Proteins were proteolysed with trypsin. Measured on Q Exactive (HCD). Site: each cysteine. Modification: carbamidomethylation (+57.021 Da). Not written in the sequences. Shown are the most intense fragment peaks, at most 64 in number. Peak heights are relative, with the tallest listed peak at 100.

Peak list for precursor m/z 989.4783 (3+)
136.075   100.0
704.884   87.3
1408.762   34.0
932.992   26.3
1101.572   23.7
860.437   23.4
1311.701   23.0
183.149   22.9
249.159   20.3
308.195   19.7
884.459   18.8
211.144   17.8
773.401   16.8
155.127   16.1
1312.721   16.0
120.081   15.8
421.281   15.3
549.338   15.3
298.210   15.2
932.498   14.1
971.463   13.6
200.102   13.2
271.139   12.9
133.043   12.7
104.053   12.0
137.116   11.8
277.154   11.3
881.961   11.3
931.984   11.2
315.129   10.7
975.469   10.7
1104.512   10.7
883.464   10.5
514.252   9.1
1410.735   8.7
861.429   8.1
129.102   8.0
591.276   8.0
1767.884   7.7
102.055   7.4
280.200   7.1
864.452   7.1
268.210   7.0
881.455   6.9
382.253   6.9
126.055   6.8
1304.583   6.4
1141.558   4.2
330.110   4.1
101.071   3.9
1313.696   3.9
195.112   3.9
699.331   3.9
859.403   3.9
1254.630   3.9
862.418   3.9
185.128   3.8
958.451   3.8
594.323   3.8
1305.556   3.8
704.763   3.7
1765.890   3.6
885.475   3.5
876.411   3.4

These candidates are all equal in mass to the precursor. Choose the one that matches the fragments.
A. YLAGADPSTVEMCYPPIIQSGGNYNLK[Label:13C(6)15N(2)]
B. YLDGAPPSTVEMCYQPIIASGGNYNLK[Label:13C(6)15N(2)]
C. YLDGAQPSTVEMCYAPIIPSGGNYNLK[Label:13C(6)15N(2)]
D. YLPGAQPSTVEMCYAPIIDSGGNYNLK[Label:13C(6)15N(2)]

A - YLAGADPSTVEMCYPPIIQSGGNYNLK[Label:13C(6)15N(2)].

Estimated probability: 99%
Fragment assignments: Q immonium at 101.071, E immonium at 102.055, M immonium at 104.053, C(cam) immonium at 133.043, Y immonium at 136.075, y1-H2O at 137.116, y1 at 155.127, int PI-CO at 183.149, int LA at 185.128, int PP at 195.112, int AGA at 200.102, int PI at 211.144, a2 at 249.159, y2 at 268.210, b2 at 277.154, int PPI at 308.195, int AGAD at 315.129, y3 at 382.253, int PPII at 421.281, int PSTVE at 514.252, int PPIIQ at 549.338, b6 at 591.276, y13^2+ at 704.884, y7 at 773.401, y8 at 860.437, b9 at 876.411, y9-NH3 at 971.463, b10 at 975.469, y10 at 1101.572, b11 at 1104.512, y12 at 1311.701, y13 at 1408.762